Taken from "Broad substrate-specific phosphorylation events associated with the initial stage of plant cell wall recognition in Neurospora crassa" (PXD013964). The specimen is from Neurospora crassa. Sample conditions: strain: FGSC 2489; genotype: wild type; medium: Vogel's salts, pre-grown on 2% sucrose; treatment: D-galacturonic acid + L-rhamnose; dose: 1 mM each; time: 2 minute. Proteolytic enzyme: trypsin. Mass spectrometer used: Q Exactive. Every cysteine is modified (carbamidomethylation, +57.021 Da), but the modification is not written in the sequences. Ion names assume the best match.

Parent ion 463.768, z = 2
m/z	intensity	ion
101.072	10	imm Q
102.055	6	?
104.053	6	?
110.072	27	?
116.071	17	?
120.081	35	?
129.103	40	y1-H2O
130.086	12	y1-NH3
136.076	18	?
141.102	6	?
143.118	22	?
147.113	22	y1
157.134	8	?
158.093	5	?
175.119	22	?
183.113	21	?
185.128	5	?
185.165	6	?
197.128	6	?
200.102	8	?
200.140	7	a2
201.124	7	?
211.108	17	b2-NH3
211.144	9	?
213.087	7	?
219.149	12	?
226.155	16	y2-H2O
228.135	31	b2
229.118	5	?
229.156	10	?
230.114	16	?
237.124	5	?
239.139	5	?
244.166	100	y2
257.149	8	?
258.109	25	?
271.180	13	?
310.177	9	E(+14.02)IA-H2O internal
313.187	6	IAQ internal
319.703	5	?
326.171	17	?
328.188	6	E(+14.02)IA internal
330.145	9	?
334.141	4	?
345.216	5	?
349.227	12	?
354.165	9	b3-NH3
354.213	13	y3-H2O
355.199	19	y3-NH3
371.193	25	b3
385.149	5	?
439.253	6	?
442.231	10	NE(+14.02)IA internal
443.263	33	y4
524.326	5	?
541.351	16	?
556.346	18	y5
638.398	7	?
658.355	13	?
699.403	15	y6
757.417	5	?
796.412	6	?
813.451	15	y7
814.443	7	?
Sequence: INE(+14.02)IAQPK
Confidence: probable, 90%
Formula: C41H71N11O13
Monoisotopic mass: 925.5233 Da
Measured neutral mass: 925.521 Da